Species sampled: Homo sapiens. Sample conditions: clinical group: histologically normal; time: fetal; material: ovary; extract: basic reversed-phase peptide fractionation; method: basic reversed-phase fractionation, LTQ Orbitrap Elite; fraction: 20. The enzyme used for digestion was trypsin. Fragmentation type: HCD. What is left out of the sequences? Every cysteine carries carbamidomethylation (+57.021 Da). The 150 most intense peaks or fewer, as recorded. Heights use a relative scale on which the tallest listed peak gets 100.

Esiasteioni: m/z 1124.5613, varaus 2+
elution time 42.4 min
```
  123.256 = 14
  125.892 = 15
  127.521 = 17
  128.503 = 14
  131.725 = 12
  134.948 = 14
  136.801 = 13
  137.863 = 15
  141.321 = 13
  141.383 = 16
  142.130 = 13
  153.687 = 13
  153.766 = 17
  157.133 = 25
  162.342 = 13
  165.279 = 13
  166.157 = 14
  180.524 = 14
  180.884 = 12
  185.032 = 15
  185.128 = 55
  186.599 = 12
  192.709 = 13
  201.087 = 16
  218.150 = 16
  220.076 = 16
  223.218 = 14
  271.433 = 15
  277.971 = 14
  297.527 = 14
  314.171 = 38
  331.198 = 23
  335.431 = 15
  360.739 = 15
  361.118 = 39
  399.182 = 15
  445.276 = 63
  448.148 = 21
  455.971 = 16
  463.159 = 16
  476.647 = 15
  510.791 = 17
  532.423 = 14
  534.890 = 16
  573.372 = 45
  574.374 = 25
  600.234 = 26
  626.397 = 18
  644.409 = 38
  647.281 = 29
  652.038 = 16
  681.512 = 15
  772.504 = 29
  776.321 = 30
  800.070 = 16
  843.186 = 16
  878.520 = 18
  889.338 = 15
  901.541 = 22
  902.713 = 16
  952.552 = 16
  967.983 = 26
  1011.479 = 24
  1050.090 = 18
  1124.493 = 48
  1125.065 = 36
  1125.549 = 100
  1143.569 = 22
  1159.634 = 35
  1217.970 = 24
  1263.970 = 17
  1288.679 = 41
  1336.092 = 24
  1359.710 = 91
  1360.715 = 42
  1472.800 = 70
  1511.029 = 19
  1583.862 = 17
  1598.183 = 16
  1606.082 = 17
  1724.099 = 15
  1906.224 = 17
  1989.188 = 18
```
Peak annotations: a2+ at 157.133, b2+ at 185.128, y2+ at 218.150, b3+ at 314.171, int AEC at 361.118, y4+ at 445.276, int AECS at 448.148, int CSSQ at 463.159, y5+ at 573.372, y5+ 13C at 574.374, y6+ at 644.409, y7+ at 772.504, b7+ at 776.321, y8+ at 901.541, y17++ at 967.983, y10+ at 1159.634, y11+ at 1288.679, y12+ at 1359.710, y12+ 13C at 1360.715, y13+ at 1472.800
Best candidate: IAECSSQLAEEEEKAKNLAK (0.99)
Molecular formula: C93H158N26O36S
Theoretical neutral mass: 2247.1053 Da
Error: +1.2 ppm
Explained intensity: 40%
Protein match: Myosin-10 (MYH10, P35580)
Location: 1008-1027
Precursor neutral mass: 2247.108 Da